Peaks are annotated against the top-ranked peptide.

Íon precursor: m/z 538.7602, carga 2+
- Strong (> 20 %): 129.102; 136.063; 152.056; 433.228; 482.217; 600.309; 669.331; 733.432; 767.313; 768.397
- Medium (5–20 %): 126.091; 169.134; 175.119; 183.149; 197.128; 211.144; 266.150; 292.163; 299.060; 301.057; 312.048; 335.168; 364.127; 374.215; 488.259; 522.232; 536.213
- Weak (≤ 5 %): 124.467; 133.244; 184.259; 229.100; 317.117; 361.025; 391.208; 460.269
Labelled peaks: y1 +R = 175.119 | y3 +QA = 374.215 | y5 +PE = 600.309 | y6 +S[Phospho] = 767.313 | y8++ +PV = 482.217 | b2 +IP = 211.144 | y6-H3PO4 = 669.331 | y6-H3PO4++ = 335.168 | y7-H3PO4 = 768.397 | y8-H3PO4++ = 433.228 | a2 = 183.149 | int PV-CO = 169.134 | int PV = 197.128 | int PVS[Phospho] = 364.127
Shortlist:
#1 IPVS[Phospho]PEQAR (confidence 0.99)
Modifications: phosphorylation on S4 | Elemental formula: C43H74N13O17P | Theoretical neutral mass: 1075.5063 Da | Mass error: -0.4 ppm | Intensity explained: 54% | Protein: Actin-related protein 8 (ACTR8, Q9H981) | Protein positions: 129-137

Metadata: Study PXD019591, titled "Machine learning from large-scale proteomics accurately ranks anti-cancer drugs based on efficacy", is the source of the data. Species of origin: Homo sapiens. Experimental condition: material: cancer cell line. Protease for the digest: trypsin. Spectra from Q Exactive Plus.